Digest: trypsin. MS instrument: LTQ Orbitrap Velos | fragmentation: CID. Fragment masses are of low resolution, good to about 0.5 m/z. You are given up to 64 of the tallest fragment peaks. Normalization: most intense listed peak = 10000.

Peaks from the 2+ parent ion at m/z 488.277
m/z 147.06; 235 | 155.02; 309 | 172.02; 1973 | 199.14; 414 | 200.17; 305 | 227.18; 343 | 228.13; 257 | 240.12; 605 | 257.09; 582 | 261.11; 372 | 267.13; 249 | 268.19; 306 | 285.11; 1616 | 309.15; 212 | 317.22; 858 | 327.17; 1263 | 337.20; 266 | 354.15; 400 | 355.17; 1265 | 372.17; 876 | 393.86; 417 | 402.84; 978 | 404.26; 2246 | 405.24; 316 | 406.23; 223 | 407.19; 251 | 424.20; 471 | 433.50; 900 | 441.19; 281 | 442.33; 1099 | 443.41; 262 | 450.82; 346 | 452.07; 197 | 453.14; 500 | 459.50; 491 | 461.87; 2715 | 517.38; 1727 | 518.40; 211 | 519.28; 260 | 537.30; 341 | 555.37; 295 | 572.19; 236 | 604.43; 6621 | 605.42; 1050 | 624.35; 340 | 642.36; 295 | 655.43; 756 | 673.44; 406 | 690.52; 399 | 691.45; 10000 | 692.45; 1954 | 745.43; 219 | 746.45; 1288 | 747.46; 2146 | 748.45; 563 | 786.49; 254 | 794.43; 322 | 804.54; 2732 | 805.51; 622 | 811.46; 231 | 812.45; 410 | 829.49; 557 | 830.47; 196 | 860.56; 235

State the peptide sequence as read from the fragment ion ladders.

The uncharged mass of the precursor at m/z 488.277 (2+) is 974.539 Da.

y-ion ladder, read starting at the C-terminus, from H2O plus a proton (19.018):
y1 147.06: +128.04 = K/Q
y3 317.22: +170.16 = maybe A + V, or G + L/I; order not shown
y4 404.26: +87.04 = S
y5 517.38: +113.12 = L/I
y6 604.43: +87.05 = S
y7 691.45: +87.02 = S
y8 804.54: +113.09 = L/I
MH+ minus the last y ion: 171.01 = maybe G + N; order not shown

In the b series, reading runs from the N-terminus and begins at a proton (1.007):
b2 172.02: +171.01 = maybe G + N; order not shown
b3 285.11: +113.09 = L/I
b4 372.17: +87.06 = S
b? 829.49: +457.32 = residues not identified by this step
MH+ minus water minus the last b ion: 128.05 = K/Q

These singly charged ions give only part of the sequence: {171.01}LSSLS{170.16}(K/Q). Each L may be isoleucine.

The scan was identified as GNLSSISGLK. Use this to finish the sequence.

171.01 Da is GN, whose residues add up to 171.064.
170.16 Da is GL, whose residues add up to 170.106.
The whole peptide comes to 974.540 Da, against 974.539 measured.

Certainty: high
Assignments:
691.45 y(7)
604.43 y(6)
804.54 y(8)
404.26 y(4)
172.02 b(2)
692.45 y(7) isotope
517.38 y(5)
285.11 b(3)
355.17 b(4)-NH3
605.42 y(6) isotope
402.84 y(8)++
372.17 b(4)
317.22 y(3)
805.51 y(8) isotope
257.09 a(3)
829.49 b(9)
812.45 b(9)-NH3
673.44 y(7)-H2O
354.15 b(4)-H2O
405.24 y(4) isotope
155.02 b(2)-NH3
268.19 b(3)-NH3
642.36 b(7)-NH3
555.37 b(6)-NH3
441.19 b(5)-H2O
786.49 y(8)-H2O
267.13 b(3)-H2O
147.06 y(1)
811.46 b(9)-H2O
518.40 y(5) isotope
830.47 b(9) isotope